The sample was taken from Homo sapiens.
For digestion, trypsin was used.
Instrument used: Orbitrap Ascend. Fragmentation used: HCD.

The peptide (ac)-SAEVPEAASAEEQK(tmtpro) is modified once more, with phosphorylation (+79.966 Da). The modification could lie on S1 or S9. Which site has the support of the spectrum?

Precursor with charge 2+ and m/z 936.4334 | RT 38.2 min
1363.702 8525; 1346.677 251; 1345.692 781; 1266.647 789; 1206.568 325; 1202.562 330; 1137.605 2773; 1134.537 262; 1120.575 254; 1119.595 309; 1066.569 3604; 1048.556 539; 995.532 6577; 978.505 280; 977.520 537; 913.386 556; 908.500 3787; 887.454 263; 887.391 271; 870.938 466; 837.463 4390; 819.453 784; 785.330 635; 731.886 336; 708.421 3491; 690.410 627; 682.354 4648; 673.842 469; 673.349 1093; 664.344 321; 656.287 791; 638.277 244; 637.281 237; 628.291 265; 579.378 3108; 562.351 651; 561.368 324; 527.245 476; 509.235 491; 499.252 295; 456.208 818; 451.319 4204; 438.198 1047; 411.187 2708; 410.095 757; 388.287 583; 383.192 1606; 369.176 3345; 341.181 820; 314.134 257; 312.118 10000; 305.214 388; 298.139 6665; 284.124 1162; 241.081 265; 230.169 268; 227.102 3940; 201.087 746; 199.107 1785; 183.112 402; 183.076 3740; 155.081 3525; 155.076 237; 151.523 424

The modification is assigned to S1: (ac)-S(ph)AEVPEAASAEEQK(tmtpro). Modification at S1 explains y10^2+ at 682.354, y6 at 995.532 and y10 at 1363.702; modification at S9 does not.

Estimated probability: 0.99
Ion assignments: y1 451.32 | y2 579.38 | y3 708.42 | y4 837.46 | y5 908.50 | y6 995.53 | y7 1066.57 | y8 1137.61 | y9 1266.65 | y10 1363.70 | y10^2+ 682.35 | y11^2+ 731.89 | b3 410.10 | y2-H2O 561.37 | y2-NH3 562.35 | y3-H2O 690.41 | y4-H2O 819.45 | y6-H2O 977.52 | y6-NH3 978.51 | y7-H2O 1048.56 | y8-H2O 1119.60 | y8-NH3 1120.58 | y10-H2O 1345.69 | y10-NH3 1346.68 | y10-H2O^2+ 673.35 | y10-NH3^2+ 673.84 | b2-H3PO4 183.08 | b3-H3PO4 312.12 | b4-H3PO4 411.19 | b6-H3PO4 637.28 | internal PE-CO 199.11 | internal AE 201.09 | internal PE 227.10 | internal PEA 298.14 | internal PEAA 369.18 | internal PEAAS 456.21 | internal PEAASA 527.25 | intact tag 305.21